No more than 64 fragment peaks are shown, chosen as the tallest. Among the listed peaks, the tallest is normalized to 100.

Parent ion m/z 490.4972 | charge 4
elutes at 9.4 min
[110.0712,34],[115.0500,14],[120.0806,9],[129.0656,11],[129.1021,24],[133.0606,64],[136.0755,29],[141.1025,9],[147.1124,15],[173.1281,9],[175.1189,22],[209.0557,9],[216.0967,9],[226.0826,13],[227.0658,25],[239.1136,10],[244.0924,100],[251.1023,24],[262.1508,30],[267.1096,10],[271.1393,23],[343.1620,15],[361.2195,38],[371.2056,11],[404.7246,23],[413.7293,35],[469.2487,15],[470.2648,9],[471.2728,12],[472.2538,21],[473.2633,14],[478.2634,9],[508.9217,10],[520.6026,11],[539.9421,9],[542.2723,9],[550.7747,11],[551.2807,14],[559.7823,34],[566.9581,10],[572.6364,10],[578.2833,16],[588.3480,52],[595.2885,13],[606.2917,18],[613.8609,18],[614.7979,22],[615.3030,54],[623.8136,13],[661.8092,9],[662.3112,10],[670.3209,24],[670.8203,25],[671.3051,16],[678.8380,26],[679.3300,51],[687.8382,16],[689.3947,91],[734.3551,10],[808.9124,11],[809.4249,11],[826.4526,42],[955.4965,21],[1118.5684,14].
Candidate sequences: {"DQVK[GG]QQYEHTVQVSR": "99%"}
Formula: C82H131N27O29
Calculated monoisotopic mass: 1957.9606 Da
Share of listed intensity explained: 66%
Backbone bonds with an ion: 12 of 14
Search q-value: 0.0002
Protein: SEC14-like protein 2 (Sec14l2, Q99J08)
Position in protein: 272-286
Protein's organism: Mus musculus
Precursor neutral mass: 1957.960 Da
Stretches of unproven order: D1-Q2, V11-Q12
Peak annotations:
[110.0712,34] immonium H,[115.0500,14] n/a,[120.0806,9] n/a,[129.0656,11] n/a,[129.1021,24] n/a,[133.0606,64] n/a,[136.0755,29] immonium Y,[141.1025,9] n/a,[147.1124,15] n/a,[173.1281,9] n/a,[175.1189,22] y1,[209.0557,9] n/a,[216.0967,9] a2,[226.0826,13] b2-H2O,[227.0658,25] b2-NH3,[239.1136,10] int HT,[244.0924,100] b2,[251.1023,24] n/a,[262.1508,30] y2,[267.1096,10] int EH,[271.1393,23] n/a,[343.1620,15] b3,[361.2195,38] y3,[371.2056,11] int K[GG]Q,[404.7246,23] y7-H2O 2+,[413.7293,35] y7 2+,[469.2487,15] y8-H2O 2+,[470.2648,9] n/a,[471.2728,12] y4-H2O,[472.2538,21] y4-NH3,[473.2633,14] n/a,[478.2634,9] n/a,[508.9217,10] n/a,[520.6026,11] n/a,[539.9421,9] n/a,[542.2723,9] n/a,[550.7747,11] y9-H2O 2+,[551.2807,14] y9-H2O 2+ isotope,[559.7823,34] y9 2+,[566.9581,10] n/a,[572.6364,10] y13 3+,[578.2833,16] n/a,[588.3480,52] y5,[595.2885,13] n/a,[606.2917,18] n/a,[613.8609,18] n/a,[614.7979,22] n/a,[615.3030,54] y10-NH3 2+,[623.8136,13] y10 2+,[661.8092,9] n/a,[662.3112,10] n/a,[670.3209,24] n/a,[670.8203,25] n/a,[671.3051,16] n/a,[678.8380,26] y11-H2O 2+,[679.3300,51] y11-NH3 2+,[687.8382,16] y11 2+,[689.3947,91] y6,[734.3551,10] n/a,[808.9124,11] y12 2+,[809.4249,11] y7-NH3,[826.4526,42] y7,[955.4965,21] y8,[1118.5684,14] y9.

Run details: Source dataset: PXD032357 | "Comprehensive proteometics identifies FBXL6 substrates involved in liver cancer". organism=Mus musculus. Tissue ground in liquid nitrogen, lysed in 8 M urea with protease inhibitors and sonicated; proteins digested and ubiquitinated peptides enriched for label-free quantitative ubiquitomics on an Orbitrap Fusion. Conditions of this sample: material: liver tissue; health: tumour-adjacent tissue. The proteins had been digested by trypsin. The instrument was Orbitrap Fusion, and the fragmentation method was HCD.